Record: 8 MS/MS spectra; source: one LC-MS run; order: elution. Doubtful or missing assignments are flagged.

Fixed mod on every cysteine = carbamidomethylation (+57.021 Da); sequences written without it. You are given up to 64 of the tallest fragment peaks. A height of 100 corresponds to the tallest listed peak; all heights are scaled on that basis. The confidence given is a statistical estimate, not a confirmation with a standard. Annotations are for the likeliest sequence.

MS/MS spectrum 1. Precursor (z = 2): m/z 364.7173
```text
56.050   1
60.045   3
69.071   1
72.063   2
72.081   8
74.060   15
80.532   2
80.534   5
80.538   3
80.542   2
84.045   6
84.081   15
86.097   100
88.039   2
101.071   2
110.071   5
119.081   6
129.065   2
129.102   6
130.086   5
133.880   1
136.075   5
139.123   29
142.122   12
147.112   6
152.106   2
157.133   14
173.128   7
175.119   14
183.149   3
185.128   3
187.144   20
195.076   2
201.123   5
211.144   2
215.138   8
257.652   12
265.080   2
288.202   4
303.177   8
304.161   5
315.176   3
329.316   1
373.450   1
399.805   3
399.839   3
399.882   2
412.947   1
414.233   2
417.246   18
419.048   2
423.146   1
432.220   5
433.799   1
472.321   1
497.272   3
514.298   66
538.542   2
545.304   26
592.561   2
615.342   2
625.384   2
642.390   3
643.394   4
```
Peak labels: no assignments
Potential peptides: not identified

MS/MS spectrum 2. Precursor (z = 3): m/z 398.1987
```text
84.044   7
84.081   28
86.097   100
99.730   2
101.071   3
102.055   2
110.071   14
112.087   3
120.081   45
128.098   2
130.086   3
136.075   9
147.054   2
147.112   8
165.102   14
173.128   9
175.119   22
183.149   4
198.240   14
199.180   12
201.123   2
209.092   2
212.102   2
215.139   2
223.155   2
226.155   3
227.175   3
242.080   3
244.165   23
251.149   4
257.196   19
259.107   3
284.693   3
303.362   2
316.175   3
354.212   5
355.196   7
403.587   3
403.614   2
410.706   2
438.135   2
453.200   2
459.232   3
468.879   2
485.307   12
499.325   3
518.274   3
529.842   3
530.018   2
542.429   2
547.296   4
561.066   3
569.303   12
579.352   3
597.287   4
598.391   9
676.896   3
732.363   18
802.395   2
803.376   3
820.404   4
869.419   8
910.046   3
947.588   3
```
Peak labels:
y1: 175.119
y6: 820.404
y6 2+: 410.706
y7 2+: 459.232
y6-H2O: 802.395
y6-NH3: 803.376
b2-NH3: 259.107
imm Q-NH3: 84.044
imm Q: 101.071
imm R-NH3: 112.087
imm F: 120.081
imm Y: 136.075
Potential peptides:
#1 FQPPNYDRR | 35%

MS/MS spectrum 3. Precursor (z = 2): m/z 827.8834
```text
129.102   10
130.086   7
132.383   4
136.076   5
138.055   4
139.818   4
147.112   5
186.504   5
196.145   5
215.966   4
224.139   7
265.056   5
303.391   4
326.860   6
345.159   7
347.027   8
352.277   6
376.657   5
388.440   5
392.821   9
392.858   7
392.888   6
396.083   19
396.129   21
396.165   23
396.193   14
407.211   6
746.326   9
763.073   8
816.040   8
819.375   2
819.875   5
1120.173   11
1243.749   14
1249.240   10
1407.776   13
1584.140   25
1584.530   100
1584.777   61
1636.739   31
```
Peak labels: no assignments
Potential peptides: unassigned

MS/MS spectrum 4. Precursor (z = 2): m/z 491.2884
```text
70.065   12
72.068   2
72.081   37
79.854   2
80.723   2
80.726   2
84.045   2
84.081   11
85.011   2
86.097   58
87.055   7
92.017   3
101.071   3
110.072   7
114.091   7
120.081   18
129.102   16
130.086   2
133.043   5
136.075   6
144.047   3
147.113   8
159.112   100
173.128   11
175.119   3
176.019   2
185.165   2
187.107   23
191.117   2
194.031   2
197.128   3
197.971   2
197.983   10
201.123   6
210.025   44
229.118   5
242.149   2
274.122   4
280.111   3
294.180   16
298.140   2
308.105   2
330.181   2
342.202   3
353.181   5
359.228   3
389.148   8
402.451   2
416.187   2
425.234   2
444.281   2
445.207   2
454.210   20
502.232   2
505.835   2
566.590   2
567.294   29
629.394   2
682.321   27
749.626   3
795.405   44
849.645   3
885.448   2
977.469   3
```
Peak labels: no assignments
Potential peptides: no reliable match

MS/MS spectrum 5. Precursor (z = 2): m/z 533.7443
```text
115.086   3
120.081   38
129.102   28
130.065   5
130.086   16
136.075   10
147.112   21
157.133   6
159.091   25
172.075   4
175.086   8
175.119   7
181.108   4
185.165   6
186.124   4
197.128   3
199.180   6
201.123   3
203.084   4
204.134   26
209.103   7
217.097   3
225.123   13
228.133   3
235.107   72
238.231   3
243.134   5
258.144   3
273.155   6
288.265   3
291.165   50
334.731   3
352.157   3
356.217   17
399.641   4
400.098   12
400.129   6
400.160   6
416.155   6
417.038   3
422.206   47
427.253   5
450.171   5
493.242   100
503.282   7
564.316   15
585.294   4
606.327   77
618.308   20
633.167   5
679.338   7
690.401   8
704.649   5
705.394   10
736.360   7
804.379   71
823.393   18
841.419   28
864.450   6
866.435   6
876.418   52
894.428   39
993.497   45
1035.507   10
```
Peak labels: no assignments
Potential peptides: no peptide assigned

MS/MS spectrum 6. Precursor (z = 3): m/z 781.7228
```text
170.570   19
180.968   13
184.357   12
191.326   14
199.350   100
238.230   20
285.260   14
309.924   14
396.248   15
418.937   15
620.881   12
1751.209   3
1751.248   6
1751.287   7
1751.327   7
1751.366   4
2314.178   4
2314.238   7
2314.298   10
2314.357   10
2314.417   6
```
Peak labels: no assignments
Potential peptides: no peptide assigned

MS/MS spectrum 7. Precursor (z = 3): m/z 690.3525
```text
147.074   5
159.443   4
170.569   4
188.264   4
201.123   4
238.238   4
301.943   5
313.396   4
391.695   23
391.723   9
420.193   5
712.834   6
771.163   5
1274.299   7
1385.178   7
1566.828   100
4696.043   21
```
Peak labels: no assignments
Potential peptides: no confident match

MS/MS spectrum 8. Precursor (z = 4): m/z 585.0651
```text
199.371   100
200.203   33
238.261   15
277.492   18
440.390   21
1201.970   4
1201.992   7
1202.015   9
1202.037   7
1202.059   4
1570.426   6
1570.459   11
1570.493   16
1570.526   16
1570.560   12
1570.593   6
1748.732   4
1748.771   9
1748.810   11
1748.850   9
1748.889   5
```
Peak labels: no assignments
Potential peptides: no confident match

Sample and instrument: Sampled organism(s): Schistosoma mansoni. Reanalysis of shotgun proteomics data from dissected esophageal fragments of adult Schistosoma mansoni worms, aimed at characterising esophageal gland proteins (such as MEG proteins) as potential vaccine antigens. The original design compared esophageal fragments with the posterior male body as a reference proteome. Experimental condition: material: esophageal fragment of adult worm; time: adult, 45 days after mouse infection. Peptides were generated by digestion with trypsin. The instrument used was Q Exactive HF.